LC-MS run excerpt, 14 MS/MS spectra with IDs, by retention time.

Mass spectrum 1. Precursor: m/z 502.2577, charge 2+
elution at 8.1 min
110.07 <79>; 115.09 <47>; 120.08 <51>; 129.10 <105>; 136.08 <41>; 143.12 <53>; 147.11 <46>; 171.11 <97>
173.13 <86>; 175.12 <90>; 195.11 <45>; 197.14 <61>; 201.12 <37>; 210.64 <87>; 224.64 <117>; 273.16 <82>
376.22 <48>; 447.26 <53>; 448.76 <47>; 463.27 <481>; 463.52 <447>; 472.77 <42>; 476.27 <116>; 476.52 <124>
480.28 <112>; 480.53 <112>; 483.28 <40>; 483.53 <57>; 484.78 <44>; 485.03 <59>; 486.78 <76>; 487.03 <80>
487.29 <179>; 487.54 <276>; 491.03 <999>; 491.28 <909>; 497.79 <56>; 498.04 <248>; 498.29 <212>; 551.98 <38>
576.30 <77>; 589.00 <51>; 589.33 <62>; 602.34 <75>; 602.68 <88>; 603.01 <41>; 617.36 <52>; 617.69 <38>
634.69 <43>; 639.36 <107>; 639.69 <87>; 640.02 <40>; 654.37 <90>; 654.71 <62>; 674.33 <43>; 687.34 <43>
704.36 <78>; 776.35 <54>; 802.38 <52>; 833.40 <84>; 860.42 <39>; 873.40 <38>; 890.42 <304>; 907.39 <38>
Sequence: LGEQEATQK
Match probability: 0.90
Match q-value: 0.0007
Ion assignments:
mz,ion
129.10,y1-H2O+
143.12,a2+
147.11,y1+
171.11,b2+
376.22,y3+
447.26,y4+
576.30,y5+
687.34,y6-NH3+
704.36,y6+
833.40,y7+
873.40,y8-NH3+
890.42,y8+

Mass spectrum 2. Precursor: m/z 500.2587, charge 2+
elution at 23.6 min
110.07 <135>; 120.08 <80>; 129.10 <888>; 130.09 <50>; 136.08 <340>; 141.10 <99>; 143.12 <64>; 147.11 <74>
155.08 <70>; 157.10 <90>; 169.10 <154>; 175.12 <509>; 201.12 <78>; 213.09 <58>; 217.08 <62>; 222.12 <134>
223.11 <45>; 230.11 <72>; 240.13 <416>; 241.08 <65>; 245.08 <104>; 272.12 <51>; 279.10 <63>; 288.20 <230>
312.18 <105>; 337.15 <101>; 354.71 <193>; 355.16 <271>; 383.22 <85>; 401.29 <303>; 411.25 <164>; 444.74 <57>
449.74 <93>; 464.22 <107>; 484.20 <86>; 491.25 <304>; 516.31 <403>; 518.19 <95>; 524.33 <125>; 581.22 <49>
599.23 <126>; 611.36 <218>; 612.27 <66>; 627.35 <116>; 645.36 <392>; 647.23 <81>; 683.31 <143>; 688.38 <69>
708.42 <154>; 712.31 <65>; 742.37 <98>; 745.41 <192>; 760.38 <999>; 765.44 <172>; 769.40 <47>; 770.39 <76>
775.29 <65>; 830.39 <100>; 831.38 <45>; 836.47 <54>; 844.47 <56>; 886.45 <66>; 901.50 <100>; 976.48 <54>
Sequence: (-17.03)-QKDEDLLR
Match probability: 0.99
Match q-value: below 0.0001
Ion assignments:
mz,ion
175.12,y1+
217.08,int. DE-CO
222.12,b2-H2O+
223.11,b2-NH3+
240.13,b2+
245.08,int. DE
288.20,y2+
337.15,b3-H2O+
355.16,b3+
401.29,y3+
444.74,y7++
491.25,precursor-H2O++
516.31,y4+
581.22,b5-H2O+
599.23,b5+
627.35,y5-H2O+
645.36,y5+
712.31,b6+
742.37,y6-H2O+
760.38,y6+
Likely co-fragmented peptide: QEYDEAGPSIVHR, 3+, precursor 500.91. Ions: y2+ 312.18, y3+ 411.25, y4+ 524.33, y5+ 611.36, y6+ 708.42, y7+ 765.44

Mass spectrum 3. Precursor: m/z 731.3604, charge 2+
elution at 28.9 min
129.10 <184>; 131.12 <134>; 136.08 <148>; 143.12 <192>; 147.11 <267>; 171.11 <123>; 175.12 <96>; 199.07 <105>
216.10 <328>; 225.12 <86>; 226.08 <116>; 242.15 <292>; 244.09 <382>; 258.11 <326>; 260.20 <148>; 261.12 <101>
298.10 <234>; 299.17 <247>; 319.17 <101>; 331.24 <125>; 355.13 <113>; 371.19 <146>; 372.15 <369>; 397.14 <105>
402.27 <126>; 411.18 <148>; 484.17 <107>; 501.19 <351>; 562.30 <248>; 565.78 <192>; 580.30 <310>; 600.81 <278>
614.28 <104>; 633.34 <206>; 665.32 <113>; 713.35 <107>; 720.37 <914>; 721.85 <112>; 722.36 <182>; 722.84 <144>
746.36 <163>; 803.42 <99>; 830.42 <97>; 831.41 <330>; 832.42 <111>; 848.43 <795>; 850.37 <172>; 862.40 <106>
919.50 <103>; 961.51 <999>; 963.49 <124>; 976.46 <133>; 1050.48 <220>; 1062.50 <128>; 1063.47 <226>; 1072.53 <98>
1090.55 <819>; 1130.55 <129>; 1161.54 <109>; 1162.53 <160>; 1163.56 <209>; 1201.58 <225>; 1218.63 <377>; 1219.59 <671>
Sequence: NEQELQSAC(+57.02)AALK
Match probability: 0.90
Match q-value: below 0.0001
Ion assignments:
mz,ion
129.10,y1-H2O+
147.11,y1+
216.10,a2+
226.08,b2-H2O+
242.15,int. LQ
244.09,b2+
258.11,int. EQ
260.20,y2+
331.24,y3+
355.13,b3-NH3+
371.19,int. QEL
372.15,b3+
402.27,y4+
484.17,b4-NH3+
501.19,b4+
562.30,y5+
600.81,y11-H2O++
614.28,b5+
633.34,y6+
665.32,y12-H2O++
720.37,y7+
722.36,precursor-H2O++
722.84,precursor-NH3++
830.42,y8-H2O+
831.41,y8-NH3+
848.43,y8+
961.51,y9+
1072.53,y10-H2O+
1090.55,y10+
1201.58,y11-NH3+
1218.63,y11+

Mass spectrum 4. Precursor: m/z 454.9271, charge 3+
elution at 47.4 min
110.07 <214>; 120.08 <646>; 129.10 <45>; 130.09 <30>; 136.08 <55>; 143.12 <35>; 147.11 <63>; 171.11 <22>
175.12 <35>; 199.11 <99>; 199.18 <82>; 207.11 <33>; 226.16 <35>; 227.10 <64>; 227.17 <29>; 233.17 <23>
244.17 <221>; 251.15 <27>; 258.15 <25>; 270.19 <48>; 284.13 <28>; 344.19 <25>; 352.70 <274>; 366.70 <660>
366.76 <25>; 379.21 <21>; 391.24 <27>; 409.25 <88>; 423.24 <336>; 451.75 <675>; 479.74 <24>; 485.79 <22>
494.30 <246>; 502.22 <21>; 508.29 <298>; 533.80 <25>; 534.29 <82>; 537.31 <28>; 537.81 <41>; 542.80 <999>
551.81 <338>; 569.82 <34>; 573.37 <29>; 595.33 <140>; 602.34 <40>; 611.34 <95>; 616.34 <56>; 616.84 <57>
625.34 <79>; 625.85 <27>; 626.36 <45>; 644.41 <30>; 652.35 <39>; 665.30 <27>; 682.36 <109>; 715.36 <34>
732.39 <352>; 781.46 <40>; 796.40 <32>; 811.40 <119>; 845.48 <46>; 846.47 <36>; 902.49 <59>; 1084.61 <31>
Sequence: ALYLGLQSRWR
Match probability: 0.99
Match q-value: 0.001
Ion assignments:
mz,ion
136.08,imm Y
175.12,y1+
366.70,y5++
423.24,y6++
451.75,y7++
508.29,y8++
715.36,y5-NH3+
732.39,y5+
846.47,b8+
902.49,y7+

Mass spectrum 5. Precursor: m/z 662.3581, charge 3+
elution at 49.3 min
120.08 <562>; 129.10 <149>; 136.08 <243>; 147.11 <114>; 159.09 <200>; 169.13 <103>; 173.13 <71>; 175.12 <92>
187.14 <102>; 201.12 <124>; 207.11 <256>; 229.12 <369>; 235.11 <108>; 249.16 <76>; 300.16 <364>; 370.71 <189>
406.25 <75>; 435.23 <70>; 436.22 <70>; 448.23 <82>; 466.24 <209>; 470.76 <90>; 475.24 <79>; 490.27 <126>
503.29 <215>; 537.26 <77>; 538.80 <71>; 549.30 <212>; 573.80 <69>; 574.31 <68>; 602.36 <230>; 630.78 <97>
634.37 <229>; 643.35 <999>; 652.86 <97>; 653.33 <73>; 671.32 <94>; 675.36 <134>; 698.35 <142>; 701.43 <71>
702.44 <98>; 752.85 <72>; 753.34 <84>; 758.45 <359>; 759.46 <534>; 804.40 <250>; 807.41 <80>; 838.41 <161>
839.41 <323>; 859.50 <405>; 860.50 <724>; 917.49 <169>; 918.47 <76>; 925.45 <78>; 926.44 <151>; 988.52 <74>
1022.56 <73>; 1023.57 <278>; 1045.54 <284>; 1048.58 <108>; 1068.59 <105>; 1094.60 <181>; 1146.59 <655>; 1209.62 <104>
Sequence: RATISNPVTGALETVHYR
Match probability: 0.99
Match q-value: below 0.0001
Ion assignments:
mz,ion
136.08,imm Y
175.12,y1+
370.71,b7++
470.76,b9++
475.24,y3+
490.27,b10-H2O++
573.80,y10++
574.31,y4+
643.35,b6+
675.36,y5+
804.40,y6+
917.49,y7+
988.52,y8+
1045.54,y9+
1068.59,b11+
1146.59,y10+

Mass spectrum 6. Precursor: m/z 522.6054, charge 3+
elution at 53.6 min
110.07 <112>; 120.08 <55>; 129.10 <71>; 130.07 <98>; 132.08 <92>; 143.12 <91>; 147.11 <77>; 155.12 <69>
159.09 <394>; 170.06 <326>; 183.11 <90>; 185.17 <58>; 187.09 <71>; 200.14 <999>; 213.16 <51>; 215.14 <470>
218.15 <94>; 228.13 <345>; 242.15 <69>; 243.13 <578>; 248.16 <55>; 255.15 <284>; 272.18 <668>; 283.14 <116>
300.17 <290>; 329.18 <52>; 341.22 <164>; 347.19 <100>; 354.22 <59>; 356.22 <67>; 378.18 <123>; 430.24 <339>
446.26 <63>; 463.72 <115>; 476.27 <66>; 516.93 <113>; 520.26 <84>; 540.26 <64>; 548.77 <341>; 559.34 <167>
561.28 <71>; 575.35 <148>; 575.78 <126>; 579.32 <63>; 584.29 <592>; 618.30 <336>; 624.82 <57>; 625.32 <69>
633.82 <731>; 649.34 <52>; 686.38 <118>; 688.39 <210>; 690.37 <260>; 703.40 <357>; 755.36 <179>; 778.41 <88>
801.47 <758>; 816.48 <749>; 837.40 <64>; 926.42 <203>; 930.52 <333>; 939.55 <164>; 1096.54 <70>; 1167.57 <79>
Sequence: WLVAGLGNHGMPGTR
Match probability: 0.99
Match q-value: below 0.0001
Ion assignments:
mz,ion
110.07,imm H
159.09,imm W
185.17,int. LV-CO
213.16,int. LV
228.13,int. VAG
242.15,int. AGL
272.18,a2+
300.17,b2+
341.22,int. LVAG
378.18,y7++
430.24,y4+
463.72,y9++
516.93,precursor-NH3+++
520.26,y10++
540.26,y11-NH3++
548.77,y11++
561.28,y5+
575.78,y12-NH3++
584.29,y12++
618.30,y6+
624.82,y13-H2O++
625.32,y13-H2O++ 13C
633.82,y13++
690.37,y14++
755.36,y7+
926.42,y9+
1096.54,y11+
1167.57,y12+
Likely co-fragmented peptide: IELELVEAK, 2+, precursor 522.30. Ions: y1+ 147.11, y2+ 218.15, b2+ 243.13, y3+ 347.19, b3+ 356.22, y4+ 446.26, y5+ 559.34, y6+ 688.39, y7+ 801.47, y8+ 930.52

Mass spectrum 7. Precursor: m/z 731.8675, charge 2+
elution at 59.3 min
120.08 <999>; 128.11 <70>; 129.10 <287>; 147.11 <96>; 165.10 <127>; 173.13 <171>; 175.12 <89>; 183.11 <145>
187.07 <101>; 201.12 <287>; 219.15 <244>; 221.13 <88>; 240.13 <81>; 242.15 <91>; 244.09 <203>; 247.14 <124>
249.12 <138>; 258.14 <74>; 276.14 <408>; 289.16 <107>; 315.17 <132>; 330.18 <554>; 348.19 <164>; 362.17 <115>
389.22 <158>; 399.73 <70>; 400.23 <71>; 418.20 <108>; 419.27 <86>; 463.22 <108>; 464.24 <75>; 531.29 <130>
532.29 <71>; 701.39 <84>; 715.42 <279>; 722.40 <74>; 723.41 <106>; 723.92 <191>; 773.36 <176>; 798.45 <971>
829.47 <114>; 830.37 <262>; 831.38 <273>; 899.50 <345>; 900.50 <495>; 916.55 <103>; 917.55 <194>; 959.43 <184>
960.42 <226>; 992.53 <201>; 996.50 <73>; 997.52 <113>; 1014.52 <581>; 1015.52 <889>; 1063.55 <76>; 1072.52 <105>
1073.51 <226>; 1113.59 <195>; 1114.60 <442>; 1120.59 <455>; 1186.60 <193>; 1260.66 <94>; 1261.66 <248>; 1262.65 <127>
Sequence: GEGVGAYNPMLNLK
Match probability: 0.90
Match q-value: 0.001
Ion assignments:
mz,ion
129.10,y1-H2O+
147.11,y1+
187.07,b2+
244.09,b3+
532.29,y9++
715.42,y6+
829.47,y7+
992.53,y8+
1120.59,y10+
Likely co-fragmented peptide: VTFVDTPGIIENR, 2+, precursor 730.89. Ions: y1+ 175.12, b2+ 201.12, y2+ 289.16, b3+ 348.19, y3+ 418.20, y7+ 798.45, y8+ 899.50, y9+ 1014.52, y10+ 1113.59, y11+ 1260.66

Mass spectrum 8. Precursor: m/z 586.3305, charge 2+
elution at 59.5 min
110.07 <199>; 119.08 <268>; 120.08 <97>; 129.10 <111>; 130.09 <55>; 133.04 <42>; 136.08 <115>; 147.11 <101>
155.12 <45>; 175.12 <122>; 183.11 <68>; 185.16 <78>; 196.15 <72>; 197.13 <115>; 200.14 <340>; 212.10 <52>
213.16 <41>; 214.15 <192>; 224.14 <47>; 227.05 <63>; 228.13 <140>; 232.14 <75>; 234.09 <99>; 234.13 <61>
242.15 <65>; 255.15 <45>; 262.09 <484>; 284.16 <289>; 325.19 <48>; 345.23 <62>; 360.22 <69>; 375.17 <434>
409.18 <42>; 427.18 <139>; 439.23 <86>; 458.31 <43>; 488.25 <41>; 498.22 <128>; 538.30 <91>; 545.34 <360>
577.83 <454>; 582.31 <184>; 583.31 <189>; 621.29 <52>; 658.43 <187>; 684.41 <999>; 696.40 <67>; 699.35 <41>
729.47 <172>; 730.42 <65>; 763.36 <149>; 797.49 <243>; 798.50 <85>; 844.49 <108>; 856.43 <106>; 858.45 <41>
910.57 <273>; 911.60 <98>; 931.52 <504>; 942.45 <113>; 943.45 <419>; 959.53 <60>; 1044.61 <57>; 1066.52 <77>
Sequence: TC(+57.02)LIPNLNVK
Match probability: 0.99
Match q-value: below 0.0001
Ion assignments:
mz,ion
129.10,y1-H2O+
130.09,y1-NH3+
133.04,imm C(cam)
147.11,y1+
234.09,a2+
262.09,b2+
325.19,int. IPN
360.22,y3+
375.17,b3+
439.23,int. PNLN
488.25,b4+
538.30,int. PNLNV
684.41,y6+
699.35,b6+
797.49,y7+
910.57,y8+

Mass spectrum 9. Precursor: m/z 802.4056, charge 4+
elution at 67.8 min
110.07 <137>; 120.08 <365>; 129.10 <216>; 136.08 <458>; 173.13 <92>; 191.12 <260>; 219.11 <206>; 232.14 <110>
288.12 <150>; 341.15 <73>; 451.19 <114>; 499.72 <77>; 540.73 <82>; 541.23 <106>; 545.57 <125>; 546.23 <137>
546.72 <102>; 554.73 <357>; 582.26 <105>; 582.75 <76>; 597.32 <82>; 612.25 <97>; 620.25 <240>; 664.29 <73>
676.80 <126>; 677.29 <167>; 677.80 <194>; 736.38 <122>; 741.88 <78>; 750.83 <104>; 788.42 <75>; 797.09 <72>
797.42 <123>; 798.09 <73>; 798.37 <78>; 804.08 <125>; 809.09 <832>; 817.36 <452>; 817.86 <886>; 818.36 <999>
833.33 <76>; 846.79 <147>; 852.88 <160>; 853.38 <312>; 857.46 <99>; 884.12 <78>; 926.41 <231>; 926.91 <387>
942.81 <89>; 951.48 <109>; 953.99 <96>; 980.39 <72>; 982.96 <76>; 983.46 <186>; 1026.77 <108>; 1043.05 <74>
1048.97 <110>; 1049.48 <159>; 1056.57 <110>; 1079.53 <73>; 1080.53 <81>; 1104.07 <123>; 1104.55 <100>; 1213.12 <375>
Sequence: AFYSAEIPENIQMHSPVVHIQANSPEGLK
Match probability: 0.90
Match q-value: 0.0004
Ion assignments:
mz,ion
110.07,imm H
120.08,imm F
129.10,y1-H2O+
136.08,imm Y
191.12,a2+
219.11,b2+
288.12,int. SAE
341.15,int. PEN
451.19,b4-H2O+
597.32,y11++
788.42,y15++
797.42,y8-H2O+
809.09,y22+++
846.79,y23+++
1043.05,y19++
1056.57,y10+
1213.12,y22++
Likely co-fragmented peptide: KYC(+57.02)EHDFQMLFAPC(+57.02)C(+57.02)HQC(+57.02)GEFIIGR, 4+, precursor 801.60. Ions: y2+ 232.14, b6+ 833.33, y8+ 951.48, b7+ 980.39, y9+ 1079.53

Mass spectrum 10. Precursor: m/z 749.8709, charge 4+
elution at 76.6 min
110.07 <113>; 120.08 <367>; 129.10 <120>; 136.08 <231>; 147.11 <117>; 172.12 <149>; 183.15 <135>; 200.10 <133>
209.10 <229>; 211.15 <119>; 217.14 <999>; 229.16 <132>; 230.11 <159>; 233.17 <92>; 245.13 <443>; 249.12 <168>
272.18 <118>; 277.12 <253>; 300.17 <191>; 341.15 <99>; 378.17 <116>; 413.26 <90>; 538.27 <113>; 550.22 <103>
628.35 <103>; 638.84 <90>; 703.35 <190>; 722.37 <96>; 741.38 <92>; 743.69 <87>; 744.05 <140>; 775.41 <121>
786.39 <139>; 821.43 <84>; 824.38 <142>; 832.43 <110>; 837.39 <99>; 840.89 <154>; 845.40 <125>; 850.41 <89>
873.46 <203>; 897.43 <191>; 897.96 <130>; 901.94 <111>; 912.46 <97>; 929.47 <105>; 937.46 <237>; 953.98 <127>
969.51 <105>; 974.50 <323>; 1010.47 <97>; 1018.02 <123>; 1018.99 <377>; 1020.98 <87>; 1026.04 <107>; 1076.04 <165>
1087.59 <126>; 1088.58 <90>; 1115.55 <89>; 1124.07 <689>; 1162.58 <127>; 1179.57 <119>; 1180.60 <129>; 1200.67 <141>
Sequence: MLFETQPLYAIQDHEGFYHEVTTVK
Match probability: 0.90
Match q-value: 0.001
Ion assignments:
mz,ion
110.07,imm H
120.08,imm F
129.10,y1-H2O+
136.08,imm Y
147.11,y1+
183.15,int. PL-CO
211.15,int. PL
217.14,a2+
229.16,y2-NH3+
230.11,int. TQ
245.13,b2+
249.12,int. FE-CO
277.12,int. FE
845.40,y14++
850.41,b21+++
901.94,y15++
937.46,b16++
1010.47,y17-NH3++
1018.99,y17++
1115.55,y19-NH3++
1124.07,y19++
1162.58,y10-H2O+
1179.57,y20-NH3++
1180.60,y10+
Likely co-fragmented peptide: WLLLTGISAQQNR, 2+, precursor 750.42. Ions: b2+ 300.17, b3+ 413.26, y6+ 703.35, y8+ 873.46, y10+ 1087.59, y11+ 1200.67

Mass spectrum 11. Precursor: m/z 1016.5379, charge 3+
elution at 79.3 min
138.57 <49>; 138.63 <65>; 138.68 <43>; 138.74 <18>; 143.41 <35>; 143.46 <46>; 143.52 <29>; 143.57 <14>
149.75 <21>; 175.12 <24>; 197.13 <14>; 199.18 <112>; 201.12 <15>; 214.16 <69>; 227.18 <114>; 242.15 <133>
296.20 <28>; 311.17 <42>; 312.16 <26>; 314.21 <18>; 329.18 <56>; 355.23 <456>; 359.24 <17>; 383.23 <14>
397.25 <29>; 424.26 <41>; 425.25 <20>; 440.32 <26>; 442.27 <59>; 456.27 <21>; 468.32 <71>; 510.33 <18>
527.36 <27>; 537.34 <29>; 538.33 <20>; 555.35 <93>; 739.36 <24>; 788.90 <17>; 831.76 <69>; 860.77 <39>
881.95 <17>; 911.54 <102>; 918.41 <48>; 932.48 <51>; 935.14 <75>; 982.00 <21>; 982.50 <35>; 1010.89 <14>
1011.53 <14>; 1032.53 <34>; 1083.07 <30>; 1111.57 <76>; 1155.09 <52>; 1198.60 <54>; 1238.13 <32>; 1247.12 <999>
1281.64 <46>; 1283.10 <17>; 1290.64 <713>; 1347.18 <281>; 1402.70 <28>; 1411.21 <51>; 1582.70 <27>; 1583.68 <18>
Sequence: LLQISPSSGTTVTSVVGFSC(+57.02)DGLRPEAIR
Match probability: 0.99
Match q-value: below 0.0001
Ion assignments:
mz,ion
175.12,y1+
199.18,a2+
201.12,int. IS
214.16,int. LQ-CO
227.18,b2+
242.15,int. LQ
311.17,int. QIS-H2O
329.18,int. QIS
355.23,b3+
359.24,y3+
440.32,a4+
442.27,int. LQIS
456.27,y8++
468.32,b4+
527.36,a5+
537.34,b5-H2O+
555.35,b5+
739.36,y13++
788.90,y14++
881.95,y16++
911.54,y8+
932.48,y17++
982.00,y18++
982.50,y18++ 13C
1032.53,y19++
1083.07,y20++
1111.57,y21++
1155.09,y22++
1198.60,y23++
1238.13,y24-H2O++
1247.12,y24++
1281.64,y25-H2O++
1290.64,y25++
1347.18,y26++
1411.21,y27++

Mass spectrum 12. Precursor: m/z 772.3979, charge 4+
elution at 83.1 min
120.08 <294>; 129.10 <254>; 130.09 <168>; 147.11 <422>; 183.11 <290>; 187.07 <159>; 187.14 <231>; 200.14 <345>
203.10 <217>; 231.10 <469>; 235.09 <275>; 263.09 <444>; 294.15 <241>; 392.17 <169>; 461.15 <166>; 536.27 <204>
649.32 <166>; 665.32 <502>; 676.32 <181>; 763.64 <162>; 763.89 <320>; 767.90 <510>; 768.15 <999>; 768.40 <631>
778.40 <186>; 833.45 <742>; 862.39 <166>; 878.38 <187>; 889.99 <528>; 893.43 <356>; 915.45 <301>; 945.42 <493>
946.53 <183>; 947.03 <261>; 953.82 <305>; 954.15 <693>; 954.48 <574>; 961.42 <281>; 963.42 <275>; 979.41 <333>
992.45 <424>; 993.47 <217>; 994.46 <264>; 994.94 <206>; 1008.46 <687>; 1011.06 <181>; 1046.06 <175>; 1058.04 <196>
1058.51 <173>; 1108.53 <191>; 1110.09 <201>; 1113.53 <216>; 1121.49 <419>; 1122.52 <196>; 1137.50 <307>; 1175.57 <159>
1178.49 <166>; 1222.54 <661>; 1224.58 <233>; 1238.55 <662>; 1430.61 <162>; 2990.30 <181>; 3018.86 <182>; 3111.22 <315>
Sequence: QVC(+57.02)EDHVQAQILPFREDSLDSVLFLK
Match probability: 0.90
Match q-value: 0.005
Ion assignments:
mz,ion
120.08,imm F
129.10,y1-H2O+
130.09,y1-NH3+
147.11,y1+
200.14,a2+
767.90,precursor-H2O++++
768.15,precursor-NH3++++
768.40,precursor-NH3++++ 13C
833.45,y14++
889.99,y15++
946.53,y16++
947.03,y16++ 13C
953.82,y24+++
954.15,y24+++ 13C
979.41,b8-NH3+
1046.06,y18++
1110.09,y19++
1178.49,b10-NH3+

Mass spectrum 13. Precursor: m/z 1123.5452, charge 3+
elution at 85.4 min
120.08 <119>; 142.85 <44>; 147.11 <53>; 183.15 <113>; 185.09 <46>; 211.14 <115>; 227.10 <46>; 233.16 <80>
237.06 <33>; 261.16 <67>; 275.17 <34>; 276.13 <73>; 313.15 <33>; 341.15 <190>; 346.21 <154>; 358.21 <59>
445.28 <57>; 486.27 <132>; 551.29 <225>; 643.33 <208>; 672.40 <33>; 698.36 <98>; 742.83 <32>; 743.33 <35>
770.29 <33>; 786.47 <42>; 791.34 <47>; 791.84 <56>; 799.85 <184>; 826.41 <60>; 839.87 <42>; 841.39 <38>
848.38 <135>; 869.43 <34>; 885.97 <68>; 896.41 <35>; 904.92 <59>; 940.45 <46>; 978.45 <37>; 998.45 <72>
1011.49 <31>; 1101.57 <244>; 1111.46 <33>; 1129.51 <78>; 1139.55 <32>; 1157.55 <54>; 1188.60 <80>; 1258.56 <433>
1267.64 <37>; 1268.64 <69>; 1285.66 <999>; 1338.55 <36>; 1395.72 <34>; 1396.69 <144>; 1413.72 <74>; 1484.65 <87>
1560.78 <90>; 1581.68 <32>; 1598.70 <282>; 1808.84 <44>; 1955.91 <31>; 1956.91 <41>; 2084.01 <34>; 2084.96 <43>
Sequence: FILDGWHEMEPENPLFQPSPSMNNLVAQK
Match probability: 0.99
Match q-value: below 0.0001
Ion assignments:
mz,ion
120.08,imm F
147.11,y1+
183.15,int. PL-CO
185.09,int. PS
211.14,int. PL
227.10,int. EP
233.16,a2+
261.16,b2+
275.17,y2+
276.13,int. FQ
313.15,int. QPS
341.15,int. PEN
346.21,y3+
358.21,int. PLF
445.28,y4+
486.27,int. PLFQ
551.29,y10++
643.33,y12++
672.40,y6+
698.36,y13-H2O++
742.83,b12++
743.33,b12++ 13C
791.34,b13-NH3++
791.84,b13-NH3++ 13C
799.85,b13++
839.87,b14-NH3++
848.38,b14++
869.43,b7+
885.97,y16++
896.41,b15-NH3++
904.92,b15++
978.45,b16++
1101.57,y10+
1129.51,b9+
1188.60,y11+
1258.56,b10+
1267.64,y12-H2O+
1268.64,y12-NH3+
1285.66,y12+
1396.69,y13-NH3+
1413.72,y13+
1484.65,b12+
1560.78,y14+
1581.68,b13-NH3+
1598.70,b13+
1808.84,b15+
1955.91,b16+
1956.91,b16+ 13C

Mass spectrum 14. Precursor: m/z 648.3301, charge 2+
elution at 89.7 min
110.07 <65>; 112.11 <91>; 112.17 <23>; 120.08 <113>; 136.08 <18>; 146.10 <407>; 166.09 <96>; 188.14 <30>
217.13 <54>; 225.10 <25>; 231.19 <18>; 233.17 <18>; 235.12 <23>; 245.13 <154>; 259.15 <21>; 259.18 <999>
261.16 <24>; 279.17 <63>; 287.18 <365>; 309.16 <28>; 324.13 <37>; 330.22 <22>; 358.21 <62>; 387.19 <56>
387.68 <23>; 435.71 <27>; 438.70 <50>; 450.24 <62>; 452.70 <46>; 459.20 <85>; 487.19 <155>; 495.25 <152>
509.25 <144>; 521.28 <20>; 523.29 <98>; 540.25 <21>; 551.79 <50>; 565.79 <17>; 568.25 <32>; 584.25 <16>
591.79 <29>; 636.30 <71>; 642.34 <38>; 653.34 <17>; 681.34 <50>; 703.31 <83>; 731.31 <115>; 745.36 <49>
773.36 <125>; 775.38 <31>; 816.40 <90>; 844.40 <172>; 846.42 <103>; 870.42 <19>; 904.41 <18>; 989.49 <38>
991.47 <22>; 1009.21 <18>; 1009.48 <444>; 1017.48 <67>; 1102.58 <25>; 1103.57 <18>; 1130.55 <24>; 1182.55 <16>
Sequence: VIYFHDAFQR
Match probability: 0.90
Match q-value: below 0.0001
Ion assignments:
mz,ion
110.07,imm H
120.08,imm F
136.08,imm Y
358.21,b3-H2O+
387.19,y6++
450.24,y3+
521.28,y4+
523.29,b4+
636.30,y5+
642.34,b5-H2O+
773.36,y6+
775.38,b6+
846.42,b7+

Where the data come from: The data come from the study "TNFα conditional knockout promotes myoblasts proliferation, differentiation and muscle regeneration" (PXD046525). The sample was prepared from Mus musculus. The protease here was trypsin. Tandem mass spectra were obtained on Orbitrap Exploris 480 by means of HCD fragmentation.